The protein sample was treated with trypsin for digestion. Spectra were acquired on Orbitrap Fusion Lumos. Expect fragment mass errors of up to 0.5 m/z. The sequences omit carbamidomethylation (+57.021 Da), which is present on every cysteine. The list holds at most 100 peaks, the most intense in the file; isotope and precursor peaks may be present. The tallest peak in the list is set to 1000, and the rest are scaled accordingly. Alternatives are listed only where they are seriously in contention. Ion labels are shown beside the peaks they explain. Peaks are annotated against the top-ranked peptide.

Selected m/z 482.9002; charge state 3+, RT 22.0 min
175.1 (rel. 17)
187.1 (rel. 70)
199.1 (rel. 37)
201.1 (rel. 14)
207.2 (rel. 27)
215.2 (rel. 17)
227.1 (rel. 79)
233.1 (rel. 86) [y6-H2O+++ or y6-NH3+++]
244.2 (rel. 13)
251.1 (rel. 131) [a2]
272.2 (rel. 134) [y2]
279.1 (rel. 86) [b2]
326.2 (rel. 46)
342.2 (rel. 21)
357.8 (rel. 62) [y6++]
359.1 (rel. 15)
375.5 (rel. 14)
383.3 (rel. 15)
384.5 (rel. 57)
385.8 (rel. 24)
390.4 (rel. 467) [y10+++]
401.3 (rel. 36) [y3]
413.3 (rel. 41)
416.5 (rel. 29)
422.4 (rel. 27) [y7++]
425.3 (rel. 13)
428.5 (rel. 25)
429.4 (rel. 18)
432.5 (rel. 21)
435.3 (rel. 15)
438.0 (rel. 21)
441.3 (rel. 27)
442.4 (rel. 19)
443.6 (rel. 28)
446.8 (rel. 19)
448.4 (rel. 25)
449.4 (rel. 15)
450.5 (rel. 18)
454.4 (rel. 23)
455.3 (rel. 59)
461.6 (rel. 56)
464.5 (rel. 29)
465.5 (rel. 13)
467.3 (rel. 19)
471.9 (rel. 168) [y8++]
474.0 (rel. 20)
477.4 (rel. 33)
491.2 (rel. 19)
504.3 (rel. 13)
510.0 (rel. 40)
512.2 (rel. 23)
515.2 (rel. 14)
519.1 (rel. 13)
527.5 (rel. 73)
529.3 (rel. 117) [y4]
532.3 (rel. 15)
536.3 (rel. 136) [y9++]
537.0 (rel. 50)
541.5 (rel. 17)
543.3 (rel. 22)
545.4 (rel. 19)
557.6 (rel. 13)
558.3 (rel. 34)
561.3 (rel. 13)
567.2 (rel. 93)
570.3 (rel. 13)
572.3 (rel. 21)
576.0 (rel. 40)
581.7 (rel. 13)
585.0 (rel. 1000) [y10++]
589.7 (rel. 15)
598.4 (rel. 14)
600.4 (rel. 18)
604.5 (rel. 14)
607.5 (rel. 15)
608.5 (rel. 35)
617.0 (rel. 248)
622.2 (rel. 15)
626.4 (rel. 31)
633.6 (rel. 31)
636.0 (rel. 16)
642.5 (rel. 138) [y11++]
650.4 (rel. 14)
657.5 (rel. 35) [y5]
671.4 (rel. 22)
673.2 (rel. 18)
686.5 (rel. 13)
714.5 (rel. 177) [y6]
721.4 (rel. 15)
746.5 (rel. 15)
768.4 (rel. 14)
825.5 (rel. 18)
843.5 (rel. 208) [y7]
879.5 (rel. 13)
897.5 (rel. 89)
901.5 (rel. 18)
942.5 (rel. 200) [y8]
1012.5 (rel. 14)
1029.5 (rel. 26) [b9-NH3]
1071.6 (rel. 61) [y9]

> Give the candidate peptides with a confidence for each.
YDPEVEGKQEPR [0.99]

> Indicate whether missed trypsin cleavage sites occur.
1, after K8.